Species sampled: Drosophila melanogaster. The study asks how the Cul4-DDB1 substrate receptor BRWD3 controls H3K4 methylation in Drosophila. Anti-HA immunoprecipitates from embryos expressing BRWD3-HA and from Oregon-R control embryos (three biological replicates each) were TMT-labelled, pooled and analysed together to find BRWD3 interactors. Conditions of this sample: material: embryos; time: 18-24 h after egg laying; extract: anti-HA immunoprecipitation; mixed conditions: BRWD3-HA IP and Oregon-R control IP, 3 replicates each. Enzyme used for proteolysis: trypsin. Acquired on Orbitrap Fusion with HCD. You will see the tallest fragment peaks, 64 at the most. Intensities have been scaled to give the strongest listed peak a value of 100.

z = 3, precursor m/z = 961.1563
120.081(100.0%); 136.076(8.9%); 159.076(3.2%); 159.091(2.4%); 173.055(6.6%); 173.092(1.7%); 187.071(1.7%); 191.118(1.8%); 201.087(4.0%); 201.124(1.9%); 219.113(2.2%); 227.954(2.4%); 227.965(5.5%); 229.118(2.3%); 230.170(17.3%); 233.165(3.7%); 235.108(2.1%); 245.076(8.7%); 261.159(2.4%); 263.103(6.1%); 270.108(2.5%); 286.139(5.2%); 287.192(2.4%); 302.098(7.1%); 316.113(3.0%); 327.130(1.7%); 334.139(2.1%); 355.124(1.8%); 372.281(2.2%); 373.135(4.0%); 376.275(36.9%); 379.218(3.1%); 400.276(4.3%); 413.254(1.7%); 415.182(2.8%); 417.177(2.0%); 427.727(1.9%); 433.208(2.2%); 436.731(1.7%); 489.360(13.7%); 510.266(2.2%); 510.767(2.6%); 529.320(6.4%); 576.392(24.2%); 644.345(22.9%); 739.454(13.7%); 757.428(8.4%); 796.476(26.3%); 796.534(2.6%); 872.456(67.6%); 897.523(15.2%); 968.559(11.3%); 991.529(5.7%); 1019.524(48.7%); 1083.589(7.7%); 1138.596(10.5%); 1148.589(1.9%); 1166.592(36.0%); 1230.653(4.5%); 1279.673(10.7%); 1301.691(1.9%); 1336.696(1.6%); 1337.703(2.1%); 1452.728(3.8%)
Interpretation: [TMT6plex]-GIEDLDFFIGDEAFDATGYSIK[TMT6plex] - 99%
Elemental formula: C127[13C]8H199N25[15N]2O42
Monoisotopic mass: 2880.4475 Da
Mass error: -0.1 ppm
Explained intensity: 94%
Cleavages seen: 20 of 21
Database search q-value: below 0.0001
Protein match: Actin-related protein 3 (Arp3, P32392)
Measured neutral mass: 2880.447 Da
Order not fixed by the main ion series: D11-E12
Fragment ions:
- Imm-F, 120.08
- b6, 872.46
- b7, 1019.52
- y1, 376.28
- b8, 1166.59
- y5, 796.48
- y3, 576.39
- b4, 644.35
- tag ion, 230.17
- y6, 897.52
- y2, 489.36
- y4, 739.45
- y7, 968.56
- b9, 1279.67
- a8, 1138.60
- Imm-Y, 136.08
- internal-ED, 245.08
- b5, 757.43
- y8, 1083.59
- internal-GDE, 302.10
- internal-GD, 173.06
- b3, 529.32
- internal-DF, 263.10
- a7, 991.53
- internal-IGD, 286.14
- y9, 1230.65
- b2, 400.28
- internal-EA, 201.09
- internal-GDEA, 373.14
- internal-FI-CO, 233.17
- internal-TG, 159.08
- internal-DEA, 316.11
- internal-IGDE, 415.18
- internal-FI, 261.16
- b1, 287.19
- internal-DL, 229.12
- internal-FIGD, 433.21
- a2, 372.28
- internal-AF, 219.11
- internal-DF-CO, 235.11
- b10 M+1, 1337.70
- internal-AFD, 334.14
- y10, 1301.69
- b8-H2O, 1148.59
- internal-SI, 201.12
- internal-AF-CO, 191.12
- internal-AT, 173.09
- internal-DA, 187.07
- b10, 1336.70